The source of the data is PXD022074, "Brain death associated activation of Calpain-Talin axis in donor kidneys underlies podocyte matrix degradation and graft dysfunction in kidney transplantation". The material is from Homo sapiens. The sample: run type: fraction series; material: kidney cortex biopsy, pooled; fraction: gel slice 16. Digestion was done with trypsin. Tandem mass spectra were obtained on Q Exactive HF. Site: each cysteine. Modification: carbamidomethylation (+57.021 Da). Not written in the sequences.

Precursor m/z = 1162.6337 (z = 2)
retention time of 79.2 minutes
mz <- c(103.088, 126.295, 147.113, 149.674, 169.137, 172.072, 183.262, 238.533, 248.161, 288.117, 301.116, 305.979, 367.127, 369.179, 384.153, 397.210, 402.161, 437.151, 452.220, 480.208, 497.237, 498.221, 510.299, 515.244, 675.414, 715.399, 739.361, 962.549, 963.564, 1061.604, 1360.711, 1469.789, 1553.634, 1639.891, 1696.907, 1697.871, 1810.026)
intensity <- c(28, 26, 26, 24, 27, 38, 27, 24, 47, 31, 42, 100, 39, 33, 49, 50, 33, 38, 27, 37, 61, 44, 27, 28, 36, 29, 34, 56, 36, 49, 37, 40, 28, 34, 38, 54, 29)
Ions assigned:
  147.113 y1 +K
  248.161 y2 +T
  675.414 y6
  962.549 y9 +SSI
  1061.604 y10 +V
  1469.789 y13 +NFF
  1639.891 y15 +AV
  1696.907 y16 +G
  1810.026 y17 +L
  172.072 b2 +NG
  301.116 b3 +E
  402.161 b4 +T
  515.244 b5 +L
  384.153 b4-H2O
  497.237 b5-H2O
  498.221 b5-NH3
  739.361 b8-NH3
  288.117 internal GET
Candidates:
  NGETLLGAVNFFVSSINTLVTK (secure)
Calculated mass: 2323.2424 Da
Bonds covered: 12 of 21
Protein's organism: Homo sapiens
Precursor neutral mass: 2323.253 Da
Order not shown by the fragments: N1-G2, A8-V9, N10-F12, S14-I16, N17-V20